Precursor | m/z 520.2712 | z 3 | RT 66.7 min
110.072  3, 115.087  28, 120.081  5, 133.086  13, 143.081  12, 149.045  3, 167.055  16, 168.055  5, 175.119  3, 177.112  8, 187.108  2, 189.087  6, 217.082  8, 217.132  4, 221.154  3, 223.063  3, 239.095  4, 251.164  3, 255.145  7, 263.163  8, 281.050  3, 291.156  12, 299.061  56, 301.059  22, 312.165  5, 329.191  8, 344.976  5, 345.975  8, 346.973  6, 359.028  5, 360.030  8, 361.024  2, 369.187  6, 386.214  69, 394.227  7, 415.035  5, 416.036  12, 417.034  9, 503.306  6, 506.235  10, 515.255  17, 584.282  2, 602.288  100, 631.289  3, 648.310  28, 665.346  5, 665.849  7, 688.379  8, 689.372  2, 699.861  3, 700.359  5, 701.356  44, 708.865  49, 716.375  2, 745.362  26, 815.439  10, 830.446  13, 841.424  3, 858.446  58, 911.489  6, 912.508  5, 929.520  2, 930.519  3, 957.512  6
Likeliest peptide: (+43.01)-VSFRDPLVSEGGPR - very high, 99%
Theoretical neutral mass: 1557.7900 Da
Mass error: +1.2 ppm
Matched intensity: 67%
Fragment matches:
110.072  3 n/a, 115.087  28 a_1, 120.081  5 immonium F, 133.086  13 n/a, 143.081  12 b_1, 149.045  3 n/a, 167.055  16 n/a, 168.055  5 n/a, 175.119  3 y_1, 177.112  8 n/a, 187.108  2 int VS, 189.087  6 int SE-CO, 217.082  8 int SE, 217.132  4 n/a, 221.154  3 n/a, 223.063  3 n/a, 239.095  4 n/a, 251.164  3 n/a, 255.145  7 y_2-NH3, 263.163  8 n/a, 281.050  3 n/a, 291.156  12 n/a, 299.061  56 n/a, 301.059  22 n/a, 312.165  5 y_3-NH3, 329.191  8 y_3, 344.976  5 n/a, 345.975  8 n/a, 346.973  6 n/a, 359.028  5 n/a, 360.030  8 n/a, 361.024  2 n/a, 369.187  6 y_4-NH3, 386.214  69 y_4, 394.227  7 n/a, 415.035  5 n/a, 416.036  12 n/a, 417.034  9 n/a, 503.306  6 n/a, 506.235  10 int SFRD, 515.255  17 y_5, 584.282  2 y_6-H2O, 602.288  100 y_6, 631.289  3 n/a, 648.310  28 b_5, 665.346  5 y_12²⁺, 665.849  7 y_12²⁺ iso1, 688.379  8 n/a, 689.372  2 n/a, 699.861  3 y_13-H2O²⁺, 700.359  5 n/a, 701.356  44 y_7, 708.865  49 y_13²⁺, 716.375  2 n/a, 745.362  26 b_6, 815.439  10 n/a, 830.446  13 a_7, 841.424  3 b_7-NH3, 858.446  58 b_7, 911.489  6 y_9, 912.508  5 n/a, 929.520  2 a_8, 930.519  3 a_8 iso1, 957.512  6 b_8

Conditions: The sample analysed here came from Homo sapiens. Digestion of the proteins employed trypsin. The data were collected using HCD fragmentation.